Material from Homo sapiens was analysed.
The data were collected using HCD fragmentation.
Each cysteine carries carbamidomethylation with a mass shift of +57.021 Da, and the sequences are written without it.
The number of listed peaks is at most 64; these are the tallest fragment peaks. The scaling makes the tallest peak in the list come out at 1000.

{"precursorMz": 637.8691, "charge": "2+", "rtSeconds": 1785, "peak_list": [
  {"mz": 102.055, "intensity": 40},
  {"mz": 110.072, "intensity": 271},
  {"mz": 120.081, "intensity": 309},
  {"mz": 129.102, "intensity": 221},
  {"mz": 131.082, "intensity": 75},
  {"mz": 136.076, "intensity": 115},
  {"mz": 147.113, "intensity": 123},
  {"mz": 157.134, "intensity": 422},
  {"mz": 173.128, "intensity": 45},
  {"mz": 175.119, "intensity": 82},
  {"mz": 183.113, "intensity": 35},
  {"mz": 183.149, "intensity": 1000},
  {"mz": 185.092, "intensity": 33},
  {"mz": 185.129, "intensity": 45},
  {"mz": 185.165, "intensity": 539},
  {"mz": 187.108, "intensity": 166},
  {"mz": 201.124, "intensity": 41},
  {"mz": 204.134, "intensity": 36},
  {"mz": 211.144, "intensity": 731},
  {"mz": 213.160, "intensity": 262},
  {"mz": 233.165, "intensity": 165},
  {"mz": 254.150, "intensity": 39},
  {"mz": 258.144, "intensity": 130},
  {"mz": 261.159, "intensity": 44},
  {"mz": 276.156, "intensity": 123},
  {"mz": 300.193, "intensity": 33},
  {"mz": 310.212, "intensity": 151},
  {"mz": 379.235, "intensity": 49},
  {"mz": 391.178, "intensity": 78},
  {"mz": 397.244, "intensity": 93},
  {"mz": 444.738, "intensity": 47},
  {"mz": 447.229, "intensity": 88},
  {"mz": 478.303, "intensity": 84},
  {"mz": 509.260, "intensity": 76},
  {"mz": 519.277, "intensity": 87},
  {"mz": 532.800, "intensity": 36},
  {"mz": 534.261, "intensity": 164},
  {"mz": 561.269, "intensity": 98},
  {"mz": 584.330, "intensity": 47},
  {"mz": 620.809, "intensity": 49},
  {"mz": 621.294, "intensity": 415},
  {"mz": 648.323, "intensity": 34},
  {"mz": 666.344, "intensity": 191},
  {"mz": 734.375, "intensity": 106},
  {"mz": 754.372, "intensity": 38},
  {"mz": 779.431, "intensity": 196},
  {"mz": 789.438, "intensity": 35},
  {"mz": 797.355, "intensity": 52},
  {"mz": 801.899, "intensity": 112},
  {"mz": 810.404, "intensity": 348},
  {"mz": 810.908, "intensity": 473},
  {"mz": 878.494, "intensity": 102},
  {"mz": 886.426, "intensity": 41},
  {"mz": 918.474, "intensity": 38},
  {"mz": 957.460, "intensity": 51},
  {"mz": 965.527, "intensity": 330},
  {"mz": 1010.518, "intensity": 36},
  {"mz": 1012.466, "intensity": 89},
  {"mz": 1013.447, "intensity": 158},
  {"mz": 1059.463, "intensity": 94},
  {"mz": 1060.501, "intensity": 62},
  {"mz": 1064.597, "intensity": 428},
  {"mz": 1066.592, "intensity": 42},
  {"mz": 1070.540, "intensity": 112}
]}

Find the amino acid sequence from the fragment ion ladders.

Precursor record: m/z 637.8691 | charge 2+ | neutral mass 1273.724 Da.

y series, read from the C-terminus, starting from water plus a proton (19.018):
y1 147.113: +128.095 = K
y2 276.156: +129.043 = E
y3 391.178: +115.022 = D
y4 519.277: +128.099 = K
y5 666.344: +147.067 = F
y6 779.431: +113.087 = L/I
y7 878.494: +99.063 = V
y8 965.527: +87.033 = S
y9 1064.597: +99.070 = V
Mass difference, last y ion to MH+: 210.13 = possibly L/I + P (order not shown)

Beginning at a proton (1.007), read the b ions from the N-terminus:
b2 211.144: +210.137 = possibly L/I + P (order not shown)
b3 310.212: +99.068 = V
b4 397.244: +87.032 = S

The steps fix <210.137>VSVLFKDEK, where a mass stands for residues that they leave open. L = Leu or Ile.

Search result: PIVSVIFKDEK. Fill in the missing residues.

The gap of 210.137 is PI, calculated 210.137.
Calculated mass 1273.728 Da; observed 1273.724 Da.

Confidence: confident, 99%
Explained peaks: 147.113 y1; 276.156 y2; 391.178 y3; 519.277 y4; 666.344 y5; 779.431 y6; 878.494 y7; 965.527 y8; 1064.597 y9; 532.800 y9++; 211.144 b2; 310.212 b3; 397.244 b4; 129.102 y1-H2O; 258.144 y2-H2O; 379.235 b4-H2O; 478.303 b5-H2O; 183.149 a2; 185.165 IV-CO internal; 187.108 VS internal; 213.160 IV internal; 233.165 IF-CO internal; 261.159 IF internal; 300.193 IVS internal; 102.055 Imm-E; 120.081 Imm-F